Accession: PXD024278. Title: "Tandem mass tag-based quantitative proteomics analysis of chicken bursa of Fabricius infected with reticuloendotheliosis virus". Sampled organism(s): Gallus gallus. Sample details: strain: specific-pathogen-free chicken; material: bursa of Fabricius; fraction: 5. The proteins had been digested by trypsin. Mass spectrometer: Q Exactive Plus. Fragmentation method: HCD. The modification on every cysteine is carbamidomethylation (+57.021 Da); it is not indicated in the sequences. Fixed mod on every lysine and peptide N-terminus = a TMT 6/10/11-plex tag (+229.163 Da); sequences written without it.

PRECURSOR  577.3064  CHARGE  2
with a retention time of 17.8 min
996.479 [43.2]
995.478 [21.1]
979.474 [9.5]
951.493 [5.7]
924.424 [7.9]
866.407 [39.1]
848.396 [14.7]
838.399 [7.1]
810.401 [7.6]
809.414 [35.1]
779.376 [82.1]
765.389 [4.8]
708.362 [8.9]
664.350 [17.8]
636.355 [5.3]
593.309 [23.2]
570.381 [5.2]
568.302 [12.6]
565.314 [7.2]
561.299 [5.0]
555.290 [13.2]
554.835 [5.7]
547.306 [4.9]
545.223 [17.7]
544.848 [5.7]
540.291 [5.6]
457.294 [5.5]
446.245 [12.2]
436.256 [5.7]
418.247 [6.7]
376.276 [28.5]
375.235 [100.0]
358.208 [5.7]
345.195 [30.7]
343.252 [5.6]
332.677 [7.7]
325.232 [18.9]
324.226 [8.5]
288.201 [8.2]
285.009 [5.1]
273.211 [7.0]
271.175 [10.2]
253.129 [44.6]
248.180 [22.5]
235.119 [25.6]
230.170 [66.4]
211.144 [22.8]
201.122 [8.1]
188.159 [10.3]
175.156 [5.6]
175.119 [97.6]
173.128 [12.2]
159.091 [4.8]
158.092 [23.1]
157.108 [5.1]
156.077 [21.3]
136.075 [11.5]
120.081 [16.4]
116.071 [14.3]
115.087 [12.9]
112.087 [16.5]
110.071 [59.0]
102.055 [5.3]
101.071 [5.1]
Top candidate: DTFADSLR
Confidence: high
Modifications: only the fixed ones; Formula: C47[13C]4H81N12[15N]O17; Error: +0.4 ppm; Matched intensity: 56%; Cleavages seen: 7 of 7; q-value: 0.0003; Protein's organism: Gallus gallus; Observed mass: 1152.598 Da; Residues whose order the peaks leave open: none
Ion assignments: imm R-NH3 112.087, imm F 120.081, y1-H2O 157.108, y1-NH3 158.092, SL-CO internal 173.128, y1 175.119, SL internal 201.122, whole tag 230.170, y2-NH3 271.175, y2 288.201, b1 345.195, y3-NH3 358.208, y3 375.235, a2 418.247, b2 446.245, y5 561.299, a3 565.314, p-H2O²⁺ 568.302, b3 593.309, a4 636.355, b4 664.350, y6 708.362, b5 779.376, y7 809.414, b6-H2O 848.396, b6 866.407